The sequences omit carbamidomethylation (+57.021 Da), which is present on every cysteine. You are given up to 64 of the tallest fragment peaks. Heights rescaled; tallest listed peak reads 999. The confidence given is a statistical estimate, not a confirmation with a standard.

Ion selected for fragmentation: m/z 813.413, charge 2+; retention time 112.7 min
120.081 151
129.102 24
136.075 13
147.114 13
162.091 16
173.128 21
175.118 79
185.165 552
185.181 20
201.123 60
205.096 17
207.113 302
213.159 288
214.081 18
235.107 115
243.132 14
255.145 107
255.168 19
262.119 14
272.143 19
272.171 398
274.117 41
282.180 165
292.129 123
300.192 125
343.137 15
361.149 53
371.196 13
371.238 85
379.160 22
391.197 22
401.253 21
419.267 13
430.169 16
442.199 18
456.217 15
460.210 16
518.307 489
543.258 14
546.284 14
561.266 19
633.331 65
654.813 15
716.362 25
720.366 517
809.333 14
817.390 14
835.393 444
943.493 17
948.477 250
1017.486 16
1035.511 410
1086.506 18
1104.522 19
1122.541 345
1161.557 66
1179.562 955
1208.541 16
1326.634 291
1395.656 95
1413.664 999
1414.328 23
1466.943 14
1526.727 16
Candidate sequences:
1) VISFGSSLDSDFVPR - confident, 99%
Modified residues: none
Elemental formula: C73H112N18O24
Intensity explained: 93%
Cleavages seen: 13 of 14
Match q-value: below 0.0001
From protein: HLCS (MEDL_61781, A0A8S3V5V8)
Residues whose order the peaks leave open: V1-I2
Assignments:
ion	m/z
Imm-F	120.081
IS-CO internal	173.128
y1+	175.118
a2+	185.165
IS internal	201.123
FG internal	205.096
SF-CO internal	207.113
b2+	213.159
SF internal	235.107
y2-NH3+	255.145
y2+	272.171
SFG-H2O internal	274.117
b3-H2O+	282.180
SFG internal	292.129
b3+	300.192
y3+	371.238
SFGS internal	379.160
y4+	518.307
y5+	633.331
y12-H2O++	654.813
y6+	720.366
y7-H2O+	817.390
y7+	835.393
y8+	948.477
y9+	1035.511
y10-H2O+	1104.522
y10+	1122.541
y11-H2O+	1161.557
y11+	1179.562
y12+	1326.634
y13-H2O+	1395.656
y13+	1413.664

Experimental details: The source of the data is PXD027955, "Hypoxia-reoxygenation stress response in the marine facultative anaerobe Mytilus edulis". The sample derives from Mytilus edulis. Conditions of this sample: material: digestive gland mitochondria; extract: phosphoprotein enrichment; treatment: hypoxia-reoxygenation (10 min anoxia, 15 min reoxygenation). Peptides were generated by digestion with trypsin. MS/MS acquired on Q Exactive.